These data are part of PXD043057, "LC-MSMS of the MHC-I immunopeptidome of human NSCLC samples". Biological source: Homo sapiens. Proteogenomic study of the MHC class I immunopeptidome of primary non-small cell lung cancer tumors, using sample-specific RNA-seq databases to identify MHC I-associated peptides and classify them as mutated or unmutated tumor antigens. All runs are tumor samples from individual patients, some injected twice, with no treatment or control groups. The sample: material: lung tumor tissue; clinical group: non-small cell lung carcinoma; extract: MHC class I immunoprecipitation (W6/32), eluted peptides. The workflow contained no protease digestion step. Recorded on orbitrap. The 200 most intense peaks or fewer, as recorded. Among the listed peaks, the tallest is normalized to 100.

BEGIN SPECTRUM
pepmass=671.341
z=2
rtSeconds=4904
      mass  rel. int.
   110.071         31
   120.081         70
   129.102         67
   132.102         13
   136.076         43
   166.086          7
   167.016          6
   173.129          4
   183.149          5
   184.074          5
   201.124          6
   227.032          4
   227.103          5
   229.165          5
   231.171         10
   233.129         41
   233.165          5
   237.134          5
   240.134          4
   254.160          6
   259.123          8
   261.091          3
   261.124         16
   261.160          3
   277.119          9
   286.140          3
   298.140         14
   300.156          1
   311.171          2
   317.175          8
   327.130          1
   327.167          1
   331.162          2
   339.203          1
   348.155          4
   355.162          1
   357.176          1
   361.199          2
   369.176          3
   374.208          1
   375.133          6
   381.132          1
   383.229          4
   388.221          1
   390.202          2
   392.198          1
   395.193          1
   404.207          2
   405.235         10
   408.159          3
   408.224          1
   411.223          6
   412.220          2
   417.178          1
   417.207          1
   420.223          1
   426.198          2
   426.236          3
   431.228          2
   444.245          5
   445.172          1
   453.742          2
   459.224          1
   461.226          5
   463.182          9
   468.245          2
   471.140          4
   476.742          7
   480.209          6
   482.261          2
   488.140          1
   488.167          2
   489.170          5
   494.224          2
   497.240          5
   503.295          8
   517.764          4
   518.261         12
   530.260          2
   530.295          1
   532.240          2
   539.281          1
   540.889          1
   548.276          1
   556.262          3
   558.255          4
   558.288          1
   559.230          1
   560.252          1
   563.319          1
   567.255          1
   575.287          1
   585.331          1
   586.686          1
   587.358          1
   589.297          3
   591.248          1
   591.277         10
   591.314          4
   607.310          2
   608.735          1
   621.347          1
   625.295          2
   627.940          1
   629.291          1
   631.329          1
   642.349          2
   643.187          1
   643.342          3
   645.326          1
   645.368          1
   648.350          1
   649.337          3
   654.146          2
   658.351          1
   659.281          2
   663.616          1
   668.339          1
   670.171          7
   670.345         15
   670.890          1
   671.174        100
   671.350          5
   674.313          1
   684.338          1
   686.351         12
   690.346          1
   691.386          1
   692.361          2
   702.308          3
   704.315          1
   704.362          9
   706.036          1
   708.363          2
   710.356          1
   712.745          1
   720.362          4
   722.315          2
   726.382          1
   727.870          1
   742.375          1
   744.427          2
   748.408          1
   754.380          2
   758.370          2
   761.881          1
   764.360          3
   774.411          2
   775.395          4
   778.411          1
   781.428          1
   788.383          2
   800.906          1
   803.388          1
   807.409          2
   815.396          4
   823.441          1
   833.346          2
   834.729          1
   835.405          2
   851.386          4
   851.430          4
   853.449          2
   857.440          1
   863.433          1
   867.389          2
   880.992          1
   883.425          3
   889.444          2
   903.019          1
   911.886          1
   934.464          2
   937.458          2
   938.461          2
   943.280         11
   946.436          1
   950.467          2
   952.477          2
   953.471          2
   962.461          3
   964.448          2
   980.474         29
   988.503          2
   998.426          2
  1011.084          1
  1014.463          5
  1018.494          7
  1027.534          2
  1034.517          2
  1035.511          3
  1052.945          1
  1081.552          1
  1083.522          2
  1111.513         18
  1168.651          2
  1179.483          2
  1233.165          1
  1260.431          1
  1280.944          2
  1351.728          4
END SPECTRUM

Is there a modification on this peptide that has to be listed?
No modification to report.

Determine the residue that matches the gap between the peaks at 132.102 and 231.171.
Gap of 99.069 observed, consistent with residue mass 99.068 for valine (V).

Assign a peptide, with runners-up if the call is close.
PYSDKLFEMVL 99%

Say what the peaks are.
132.102 is y1, 231.171 is y2, 1081.552 is y9, 261.124 is b2, 348.155 is b3, 463.182 is b4, 591.277 is b5, 704.362 is b6, 851.430 is b7, 980.474 is b8, 1111.513 is b9, 556.262 is b9^2, 445.172 is b4-18, 686.351 is b6-18, 962.461 is b8-18, 233.129 is a2, 952.477 is a8, 1083.522 is a9, 233.165 is internal-LF-28, 261.091 is internal-EM, 261.160 is internal-LF, 277.119 is internal-FE, 331.162 is internal-SDK, 390.202 is internal-LFE, 408.159 is internal-FEM, 444.245 is internal-SDKL, 494.224 is internal-YSDK, 120.081 is immonium F, 136.076 is immonium Y